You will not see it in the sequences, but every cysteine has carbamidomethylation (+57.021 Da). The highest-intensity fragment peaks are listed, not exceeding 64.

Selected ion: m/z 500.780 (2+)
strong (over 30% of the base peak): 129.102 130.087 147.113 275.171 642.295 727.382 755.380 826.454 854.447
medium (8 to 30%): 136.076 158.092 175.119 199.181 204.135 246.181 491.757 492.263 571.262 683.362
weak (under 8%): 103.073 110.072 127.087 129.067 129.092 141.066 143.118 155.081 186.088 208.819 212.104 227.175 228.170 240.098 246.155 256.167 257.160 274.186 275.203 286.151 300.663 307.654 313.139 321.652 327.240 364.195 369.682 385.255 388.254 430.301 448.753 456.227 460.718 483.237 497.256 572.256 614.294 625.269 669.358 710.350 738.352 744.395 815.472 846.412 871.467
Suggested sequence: NANRDALVK - 99%
Formula: C41H73N15O14 | Share of listed intensity explained: 71% | Backbone bonds with an ion: 6 of 8 | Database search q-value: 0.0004 | Organism: Homo sapiens | Observed mass: 999.545 Da | Residues the ladder does not order: N1-A2, N3-R4
Explained peaks: b7 at 755.380, y1 at 147.113, y1-18 at 129.102, y1-17 at 130.087, b6 at 642.295, a8 at 826.454, a7 at 727.382, b8 at 854.447, y2 at 246.181, b5 at 571.262, prec-17^2 at 492.263, a2 at 158.092, b6-17^2 at 313.139, b7-17 at 738.352, y2-18 at 228.170, b2 at 186.088, y7 at 815.472, b6-17 at 625.269, b6^2 at 321.652, y4 at 430.301, b4 at 456.227, b7-17^2 at 369.682

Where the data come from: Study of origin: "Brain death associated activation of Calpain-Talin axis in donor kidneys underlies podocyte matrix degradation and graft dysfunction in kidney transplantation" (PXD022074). Sample species: Homo sapiens. Recorded for this sample: run type: fraction series; material: kidney cortex biopsy, pooled; fraction: gel slice 06. Digested with trypsin. Instrument: Q Exactive HF.